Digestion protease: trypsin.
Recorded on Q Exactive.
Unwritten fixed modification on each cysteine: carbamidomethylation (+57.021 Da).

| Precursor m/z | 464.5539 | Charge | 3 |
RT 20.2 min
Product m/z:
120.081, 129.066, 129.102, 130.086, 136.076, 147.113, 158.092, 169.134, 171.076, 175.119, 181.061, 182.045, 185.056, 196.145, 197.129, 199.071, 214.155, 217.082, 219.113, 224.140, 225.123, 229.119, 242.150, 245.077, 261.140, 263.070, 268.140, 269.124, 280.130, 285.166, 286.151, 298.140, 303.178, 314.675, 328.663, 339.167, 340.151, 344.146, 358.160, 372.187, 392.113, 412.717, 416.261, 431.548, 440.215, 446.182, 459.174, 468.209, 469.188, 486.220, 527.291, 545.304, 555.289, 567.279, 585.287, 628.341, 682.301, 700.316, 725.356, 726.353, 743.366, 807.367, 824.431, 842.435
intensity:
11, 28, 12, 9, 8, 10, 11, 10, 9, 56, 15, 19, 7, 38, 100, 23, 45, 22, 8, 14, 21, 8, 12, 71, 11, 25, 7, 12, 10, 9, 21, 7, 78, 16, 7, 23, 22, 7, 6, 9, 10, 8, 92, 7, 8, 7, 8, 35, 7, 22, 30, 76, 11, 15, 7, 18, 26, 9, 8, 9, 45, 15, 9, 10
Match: QIDEVDM[Oxidation]ELQR
Certainty: secure, 99%
Next best: nothing close
Chemical formula: C56H94N16O23S; Explained intensity: 66%; Bonds covered: 8 of 10; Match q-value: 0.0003; Neutral mass: 1390.640 Da; Residues the ladder does not order: Q1-I2, D3-E4
Peak identities: 416.261 y3, 303.178 y2, 545.304 y4, 245.077 int DE, 175.119 y1, 214.155 a2, 743.366 y6-CH4SO, 468.209 b4-H2O, 527.291 y4-H2O, 682.301 b6-H2O, 263.070 int DM[Oxidation], 339.167 b3-H2O, 217.082 int DE-CO, 486.220 b4, 340.151 b3-NH3, 225.123 b2-NH3, 286.151 y2-NH3, 628.341 y5-CH4SO, 807.367 y6, 567.279 b5-H2O, 224.140 b2-H2O, 242.150 b2, 158.092 y1-NH3, 842.435 y7-CH4SO, 392.113 int DM[Oxidation]E, 285.166 y2-H2O, 700.316 b6, 229.119 int ID, 459.174 int DEVD, 585.287 b5, 344.146 int DEV, 469.188 b4-NH3, 358.160 int IDE